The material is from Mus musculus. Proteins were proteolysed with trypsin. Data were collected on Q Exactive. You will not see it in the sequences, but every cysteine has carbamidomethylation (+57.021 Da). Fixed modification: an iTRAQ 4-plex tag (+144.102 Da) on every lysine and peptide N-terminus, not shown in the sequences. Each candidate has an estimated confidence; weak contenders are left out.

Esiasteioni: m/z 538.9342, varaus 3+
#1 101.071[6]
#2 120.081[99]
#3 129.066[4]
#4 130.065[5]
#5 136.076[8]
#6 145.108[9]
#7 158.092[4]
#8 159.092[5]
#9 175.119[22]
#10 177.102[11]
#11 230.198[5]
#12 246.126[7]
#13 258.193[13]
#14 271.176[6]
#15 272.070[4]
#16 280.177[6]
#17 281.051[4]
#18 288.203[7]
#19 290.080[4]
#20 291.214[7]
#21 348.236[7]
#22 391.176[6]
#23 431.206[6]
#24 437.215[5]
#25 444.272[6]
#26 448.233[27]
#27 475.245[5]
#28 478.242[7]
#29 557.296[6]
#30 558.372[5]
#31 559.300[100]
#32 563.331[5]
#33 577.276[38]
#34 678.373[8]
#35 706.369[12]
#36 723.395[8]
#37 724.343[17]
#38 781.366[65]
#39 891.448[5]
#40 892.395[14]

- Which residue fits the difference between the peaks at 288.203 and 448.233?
  The gap is 160.030, which matches cysteine (C) with carbamidomethylation, residue mass 160.031.

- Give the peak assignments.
  175.12 y1+, 288.20 y2+, 448.23 y3+, 577.28 y4+, 724.34 y5+, 781.37 y6+, 391.18 y9+++, 258.19 b1+, 444.27 b2+, 559.30 b3+, 706.37 b4+, 891.45 b6+, 158.09 y1-NH3+, 271.18 y2-NH3+, 431.21 y3-NH3+, 892.40 y7-NH3+, 230.20 a1+, 678.37 a4+, 272.07 EC-H2O internal, 290.08 EC internal, 101.07 immonium Q, 120.08 immonium F, 159.09 immonium W, 145.11 whole tag

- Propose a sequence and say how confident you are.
  LWDFQGFECIR - 99%